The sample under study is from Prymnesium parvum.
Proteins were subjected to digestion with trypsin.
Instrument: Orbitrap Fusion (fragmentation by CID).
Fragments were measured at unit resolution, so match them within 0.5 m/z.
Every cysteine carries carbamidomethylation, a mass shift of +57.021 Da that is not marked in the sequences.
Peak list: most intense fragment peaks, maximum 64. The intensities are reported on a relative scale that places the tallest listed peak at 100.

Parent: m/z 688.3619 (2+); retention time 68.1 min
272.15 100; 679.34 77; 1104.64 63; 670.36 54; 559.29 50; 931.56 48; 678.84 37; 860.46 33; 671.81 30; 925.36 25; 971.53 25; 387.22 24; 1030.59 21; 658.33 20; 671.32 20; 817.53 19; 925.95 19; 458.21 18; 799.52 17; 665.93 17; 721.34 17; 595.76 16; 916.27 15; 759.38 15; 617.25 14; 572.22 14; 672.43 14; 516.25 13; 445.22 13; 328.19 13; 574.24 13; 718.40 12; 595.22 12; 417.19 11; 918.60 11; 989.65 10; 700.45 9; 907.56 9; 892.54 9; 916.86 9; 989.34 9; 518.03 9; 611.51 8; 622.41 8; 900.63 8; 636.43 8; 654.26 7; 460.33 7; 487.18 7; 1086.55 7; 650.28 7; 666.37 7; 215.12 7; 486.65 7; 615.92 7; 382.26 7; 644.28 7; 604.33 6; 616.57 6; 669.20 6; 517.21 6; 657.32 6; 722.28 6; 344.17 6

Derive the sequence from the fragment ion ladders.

Precursor m/z = 688.3619, charge = 2+, neutral mass = 1374.709 Da.

The y ladder begins at 19.018 (water plus a proton) and is read from the C-terminus:
y2 272.15: +253.13 = a gap that fits P + R (order open)
y3 387.22: +115.07 = D
y4 458.21: +70.99 = A
y5 559.29: +101.08 = T
y6 658.33: +99.04 = V
y7 759.38: +101.05 = T
y8 860.46: +101.08 = T
y9 931.56: +71.10 = A
y10 1030.59: +99.03 = V
From: last y ion; to: whole peptide (MH+); difference: 345.13 = a stretch of undetermined residues

From the N-terminus, the b series, with one proton (1.007) as its origin:
b? 445.22: +444.21 = a stretch of undetermined residues
b? 516.25: +71.03 = A
b? 617.25: +101.00 = T
b? 718.40: +101.15 = T
b? 817.53: +99.13 = V
b? 918.60: +101.07 = T
b? 989.65: +71.05 = A
b? 1104.64: +114.99 = D
Delta mass, final b ion to full peptide (MH+ minus water): 253.07 = a gap that fits P + R (order open)

Reading, N- to C-terminus: [345.13]VATTVTAD[253.13] (unresolved stretches are given as masses).

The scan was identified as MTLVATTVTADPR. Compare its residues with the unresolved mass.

345.13: MTL, 345.172 by calculation
253.13: PR, 253.154 by calculation
Calculated mass 1374.718 Da; observed 1374.709 Da.

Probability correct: 99%
Fragment matches:
ion	m/z
y2	272.15
p-18^2	679.34
b11	1104.64
y5	559.29
y9	931.56
y8	860.46
b10-18	971.53
y3	387.22
y10	1030.59
y6	658.33
b8	817.53
y4	458.21
b8-18	799.52
y7	759.38
b6	617.25
b5	516.25
b4	445.22
b3-18	328.19
b7	718.40
a4	417.19
b9	918.60
b10	989.65
b7-18	700.45
b11-18	1086.55
b2-18	215.12